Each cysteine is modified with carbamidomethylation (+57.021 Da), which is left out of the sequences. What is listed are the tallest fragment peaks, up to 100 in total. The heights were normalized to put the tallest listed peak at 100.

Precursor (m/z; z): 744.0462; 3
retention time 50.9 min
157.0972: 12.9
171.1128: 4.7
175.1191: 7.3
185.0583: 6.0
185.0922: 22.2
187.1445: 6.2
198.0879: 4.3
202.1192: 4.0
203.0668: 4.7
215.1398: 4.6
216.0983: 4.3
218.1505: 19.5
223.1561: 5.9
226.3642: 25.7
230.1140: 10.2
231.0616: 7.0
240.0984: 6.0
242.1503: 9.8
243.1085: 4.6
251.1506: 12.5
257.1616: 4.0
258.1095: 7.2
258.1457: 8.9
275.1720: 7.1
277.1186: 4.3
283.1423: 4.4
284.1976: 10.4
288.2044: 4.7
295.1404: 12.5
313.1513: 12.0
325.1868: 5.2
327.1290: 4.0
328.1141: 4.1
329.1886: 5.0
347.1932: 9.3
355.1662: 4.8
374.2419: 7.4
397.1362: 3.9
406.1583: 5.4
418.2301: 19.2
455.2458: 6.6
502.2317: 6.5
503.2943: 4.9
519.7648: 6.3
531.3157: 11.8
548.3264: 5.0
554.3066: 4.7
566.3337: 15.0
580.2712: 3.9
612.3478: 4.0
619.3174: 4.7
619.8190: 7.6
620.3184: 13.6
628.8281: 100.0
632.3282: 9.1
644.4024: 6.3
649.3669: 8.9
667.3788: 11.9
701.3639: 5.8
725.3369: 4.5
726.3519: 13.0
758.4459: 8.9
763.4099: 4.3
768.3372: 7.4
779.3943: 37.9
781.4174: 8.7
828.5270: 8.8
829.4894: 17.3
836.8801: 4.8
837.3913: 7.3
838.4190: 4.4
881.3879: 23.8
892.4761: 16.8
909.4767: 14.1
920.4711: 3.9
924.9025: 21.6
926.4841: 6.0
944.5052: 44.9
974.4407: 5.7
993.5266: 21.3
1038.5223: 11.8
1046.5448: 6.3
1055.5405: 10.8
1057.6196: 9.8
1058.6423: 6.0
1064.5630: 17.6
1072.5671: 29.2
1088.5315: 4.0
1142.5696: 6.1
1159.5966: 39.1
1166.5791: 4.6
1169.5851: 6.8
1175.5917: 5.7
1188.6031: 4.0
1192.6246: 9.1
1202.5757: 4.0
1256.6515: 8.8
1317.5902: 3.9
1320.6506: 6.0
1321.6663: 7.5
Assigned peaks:
y2: 275.1720
y3: 374.2419
y5: 632.3282
y6: 779.3943
y7: 892.4761
y8: 993.5266
y9: 1064.5630
y10: 1192.6246
y11: 1321.6663
b2: 251.1506
b5: 566.3337
b6: 667.3788
b7: 781.4174
b8: 909.4767
b8^2+: 455.2458
b9: 1038.5223
b9^2+: 519.7648
b10: 1166.5791
b11^2+: 619.3174
y2-H2O: 257.1616
y2-NH3: 258.1457
y9-H2O: 1046.5448
y10-NH3: 1175.5917
b5-H2O: 548.3264
b6-H2O: 649.3669
b6-H2O^2+: 325.1868
b7-H2O: 763.4099
b12-H2O: 1320.6506
a2: 223.1561
int(FEE): 406.1583
Proposed sequence: HLTTLTNQEQATIFEEVQK
Estimated confidence: 90%
Competing matches: -
PTMs: none
Monoisotopic mass: 2229.1277 Da
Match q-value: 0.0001
Source protein: TBC1 domain family member 1 (TBC1D1, Q86TI0)
Protein's organism: Homo sapiens
Precursor neutral mass: 2229.117 Da

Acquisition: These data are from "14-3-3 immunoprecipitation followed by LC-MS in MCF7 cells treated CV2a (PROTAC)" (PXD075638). Organism: Homo sapiens. Proteins were cut into peptides with trypsin. Fragmentation: HCD; instrument: Orbitrap Exploris 480.